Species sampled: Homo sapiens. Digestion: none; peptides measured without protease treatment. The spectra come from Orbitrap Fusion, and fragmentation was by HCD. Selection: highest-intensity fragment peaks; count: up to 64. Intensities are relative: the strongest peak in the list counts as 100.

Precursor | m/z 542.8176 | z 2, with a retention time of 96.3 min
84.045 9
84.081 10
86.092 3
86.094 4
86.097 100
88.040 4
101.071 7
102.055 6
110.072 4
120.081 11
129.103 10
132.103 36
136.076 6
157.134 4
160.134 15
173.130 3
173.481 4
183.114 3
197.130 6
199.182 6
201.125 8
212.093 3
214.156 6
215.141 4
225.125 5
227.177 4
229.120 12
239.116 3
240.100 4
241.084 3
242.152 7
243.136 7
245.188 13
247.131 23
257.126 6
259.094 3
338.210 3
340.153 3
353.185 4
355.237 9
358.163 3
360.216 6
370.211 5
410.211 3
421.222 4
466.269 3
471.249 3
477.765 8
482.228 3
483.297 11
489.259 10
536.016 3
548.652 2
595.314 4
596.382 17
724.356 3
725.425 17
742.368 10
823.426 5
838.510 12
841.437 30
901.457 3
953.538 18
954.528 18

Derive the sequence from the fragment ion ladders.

The precursor ion (m/z 542.8176, charge 2+) has a neutral mass of 1083.621 Da.

y ions, from the C-terminus, starting at water plus a proton (19.018):
y1 132.103: +113.085 = L/I
y2 247.131: +115.028 = D
y3 360.216: +113.085 = L/I
y4 489.259: +129.043 = E
Last y -> MH+ (whole peptide): 595.37 = an unassigned stretch

b fragments, read from the N-terminus, starting with one proton (1.007):
b2 227.177: +226.170 = a mass that would fit L/I + L/I
b3 355.237: +128.060 = Q
b4 483.297: +128.060 = Q
b5 596.382: +113.085 = L/I
b6 725.425: +129.043 = E
b7 838.510: +113.085 = L/I
b8 953.538: +115.028 = D
From the final b ion to the full peptide (MH+, water subtracted): 113.08 = L/I

Putting the steps together: [gap 226.170]QQLELDL. This is not a full sequence. Each L may be isoleucine.

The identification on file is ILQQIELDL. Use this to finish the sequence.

The gap of 226.170 is IL, calculated 226.168.
Peptide mass: 1083.618 Da (calculated).

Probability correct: 0.99
Annotation: 84.05 immonium E-H2O; 86.10 immonium L/I; 88.04 immonium D; 101.07 immonium Q; 102.06 immonium E; 132.10 y(1); 199.18 a(2); 214.16 internal LQ-CO; 215.14 internal IE-CO; 225.13 internal IE-H2O; 227.18 b(2); 229.12 y(2)-H2O; 242.15 internal LQ; 243.14 internal IE; 247.13 y(2); 257.13 internal QQ; 338.21 b(3)-NH3; 340.15 internal ELD-H2O; 355.24 b(3); 358.16 internal ELD; 360.22 y(3); 370.21 internal LQQ; 466.27 b(4)-NH3; 471.25 y(4)-H2O; 483.30 b(4); 489.26 y(4); 596.38 b(5); 725.43 b(6); 838.51 b(7); 841.44 y(7)-NH3; 953.54 b(8); 954.53 y(8)-NH3